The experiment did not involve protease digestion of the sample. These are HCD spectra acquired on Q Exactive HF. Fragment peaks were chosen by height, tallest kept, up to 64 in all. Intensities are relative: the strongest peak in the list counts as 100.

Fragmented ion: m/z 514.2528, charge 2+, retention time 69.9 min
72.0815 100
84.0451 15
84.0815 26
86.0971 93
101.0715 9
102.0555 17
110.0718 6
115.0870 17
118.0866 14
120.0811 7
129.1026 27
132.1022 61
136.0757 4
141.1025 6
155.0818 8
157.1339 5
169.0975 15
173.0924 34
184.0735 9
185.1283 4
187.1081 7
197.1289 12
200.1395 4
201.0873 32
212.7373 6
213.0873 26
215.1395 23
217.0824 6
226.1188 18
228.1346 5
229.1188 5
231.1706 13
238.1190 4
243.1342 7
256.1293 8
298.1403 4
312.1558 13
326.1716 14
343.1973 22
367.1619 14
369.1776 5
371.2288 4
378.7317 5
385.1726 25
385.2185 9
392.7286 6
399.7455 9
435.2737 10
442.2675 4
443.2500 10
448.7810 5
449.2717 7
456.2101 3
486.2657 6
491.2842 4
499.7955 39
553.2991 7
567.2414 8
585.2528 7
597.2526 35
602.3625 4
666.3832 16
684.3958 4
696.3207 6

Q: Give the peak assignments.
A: imm V at 72.08, imm E-H2O at 84.05, imm L/I at 86.10, imm E at 102.06, y(1) at 132.10, a(2) at 173.09, b(2) at 201.09, y(2) at 231.17, internal-PAS-H2O at 238.12, internal-PAS at 256.13, b(3) at 298.14, internal-PDV at 312.16, b(4) at 369.18, internal-EPAS at 385.17, y(4) at 443.25, b(5) at 456.21, b(6)-H2O at 567.24, b(6) at 585.25, internal-PASEPD at 597.25

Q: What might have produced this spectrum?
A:
  AEPASEPDVL	almost certain, 99%

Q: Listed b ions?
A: b2, b3, b4, b5 and b6.